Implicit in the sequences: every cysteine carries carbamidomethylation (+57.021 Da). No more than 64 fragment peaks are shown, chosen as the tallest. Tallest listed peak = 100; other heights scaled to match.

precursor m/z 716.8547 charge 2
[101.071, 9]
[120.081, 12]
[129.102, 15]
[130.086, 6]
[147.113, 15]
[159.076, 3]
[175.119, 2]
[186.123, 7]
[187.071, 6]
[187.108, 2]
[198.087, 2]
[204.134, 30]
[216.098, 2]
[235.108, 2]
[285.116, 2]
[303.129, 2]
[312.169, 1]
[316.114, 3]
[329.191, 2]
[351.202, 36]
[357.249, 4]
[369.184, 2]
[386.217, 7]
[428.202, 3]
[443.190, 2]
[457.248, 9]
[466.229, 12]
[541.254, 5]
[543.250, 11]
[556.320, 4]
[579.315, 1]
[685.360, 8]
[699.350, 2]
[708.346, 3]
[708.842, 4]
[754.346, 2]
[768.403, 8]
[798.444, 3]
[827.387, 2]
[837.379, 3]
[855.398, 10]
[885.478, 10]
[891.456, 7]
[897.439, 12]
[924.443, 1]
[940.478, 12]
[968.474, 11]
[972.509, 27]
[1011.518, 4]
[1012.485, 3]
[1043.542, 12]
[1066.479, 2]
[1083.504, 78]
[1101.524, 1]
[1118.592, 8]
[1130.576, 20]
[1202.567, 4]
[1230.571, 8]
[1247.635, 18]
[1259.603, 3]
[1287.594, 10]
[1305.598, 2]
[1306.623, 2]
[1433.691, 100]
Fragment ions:
* 175.119 = y1
* 329.191 = y3
* 386.217 = y4
* 457.248 = y5
* 556.320 = y6
* 685.360 = y7
* 798.444 = y8
* 885.478 = y9
* 972.509 = y10
* 1043.542 = y11
* 1130.576 = y12
* 303.129 = b3
* 312.169 = y3-17
* 369.184 = y4-17
* 285.116 = b3-18
* 443.190 = b5-18
* 708.346 = parent-17^2
* 101.071 = imm Q
* 708.842 = parent-17^2 M+1
Top hit: SSQSASSLEVAGPGR
Probability: 99%
PTMs: none
Elemental formula: C57H97N19O24
Calculated mass: 1431.6954 Da
Precursor mass error: -0.4 ppm
Explained intensity: 21%
Bonds covered: 11 of 14

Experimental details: Protease for the digest: trypsin. The peptides were measured on Orbitrap Fusion Lumos.